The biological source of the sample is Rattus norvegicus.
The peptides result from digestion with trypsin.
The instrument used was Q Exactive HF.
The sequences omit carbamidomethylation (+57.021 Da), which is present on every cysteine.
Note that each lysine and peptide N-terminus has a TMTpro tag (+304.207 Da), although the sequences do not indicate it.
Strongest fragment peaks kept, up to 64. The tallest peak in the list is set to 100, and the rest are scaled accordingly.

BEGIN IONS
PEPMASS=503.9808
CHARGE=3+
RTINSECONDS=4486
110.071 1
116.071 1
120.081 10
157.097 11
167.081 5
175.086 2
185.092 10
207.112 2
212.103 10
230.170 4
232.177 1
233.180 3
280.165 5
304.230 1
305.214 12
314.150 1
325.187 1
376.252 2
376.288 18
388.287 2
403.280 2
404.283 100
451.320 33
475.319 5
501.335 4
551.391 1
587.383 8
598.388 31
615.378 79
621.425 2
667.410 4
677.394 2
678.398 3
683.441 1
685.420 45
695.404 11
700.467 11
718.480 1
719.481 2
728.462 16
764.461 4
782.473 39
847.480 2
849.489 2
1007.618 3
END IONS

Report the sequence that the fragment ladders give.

Precursor at m/z 503.9808 and 3+, hence neutral mass 1508.921 Da.

Series: y; read from: C-terminus; start: water plus a proton (19.018):
y1 451.320: +432.302 = K(+304.21)
y2 598.388: +147.068 = F
y3 685.420: +87.032 = S
y4 782.473: +97.053 = P
Last y ion to MH+: 727.45 = a gap (residues unknown)

b-ion series, N-terminus onward, starting at 1.007 (a proton):
b1 404.283: +403.276 = V with the terminal +304.21
b2 501.335: +97.052 = P
b3 615.378: +114.043 = N
b4 728.462: +113.084 = L/I

The matched peptide reads VPNLPSFK and has a calculated mass of 1508.921 Da. Note that the steps do not separate L from I.

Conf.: almost certain, 99%
Peaks accounted for: 451.320 y1, 598.388 y2, 685.420 y3, 782.473 y4, 404.283 b1, 501.335 b2, 615.378 b3, 728.462 b4, 667.410 y3-H2O, 764.461 y4-H2O, 376.288 a1, 587.383 a3, 700.467 a4, 157.097 int. PS-CO, 167.081 int. PS-H2O, 185.092 int. PS, 212.103 int. PN, 325.187 int. PNL, 120.081 immonium F, 305.214 whole tag